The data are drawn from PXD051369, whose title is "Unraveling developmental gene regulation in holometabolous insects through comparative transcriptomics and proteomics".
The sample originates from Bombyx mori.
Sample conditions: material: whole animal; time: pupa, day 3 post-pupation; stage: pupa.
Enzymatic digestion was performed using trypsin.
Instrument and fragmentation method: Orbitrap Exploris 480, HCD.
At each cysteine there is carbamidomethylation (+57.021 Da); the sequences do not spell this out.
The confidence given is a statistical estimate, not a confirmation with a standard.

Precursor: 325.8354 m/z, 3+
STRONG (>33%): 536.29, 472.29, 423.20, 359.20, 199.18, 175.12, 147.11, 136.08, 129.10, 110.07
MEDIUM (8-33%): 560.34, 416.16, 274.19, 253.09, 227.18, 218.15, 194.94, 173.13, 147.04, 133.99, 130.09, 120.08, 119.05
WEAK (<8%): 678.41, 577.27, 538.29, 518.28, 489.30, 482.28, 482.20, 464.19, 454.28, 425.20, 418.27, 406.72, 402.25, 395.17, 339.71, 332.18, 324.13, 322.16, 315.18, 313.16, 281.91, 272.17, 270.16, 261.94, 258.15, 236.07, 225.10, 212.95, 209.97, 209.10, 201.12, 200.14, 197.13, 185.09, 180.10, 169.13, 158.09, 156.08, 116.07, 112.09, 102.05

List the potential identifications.
YDHAASIAK
Conf.: 99%
Also possible: none

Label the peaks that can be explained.
147.11 = y1 | 218.15 = y2 | 418.27 = y4 | 489.30 = y5 | 560.34 = y6 | 406.72 = y8++ | 416.16 = b3 | 129.10 = y1-H2O | 130.09 = y1-NH3 | 200.14 = y2-H2O | 201.12 = y2-NH3 | 324.13 = int. DHA | 395.17 = int. DHAA | 110.07 = Imm-H | 136.08 = Imm-Y

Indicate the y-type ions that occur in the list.
y1, y2, y4, y5, y6 and y8.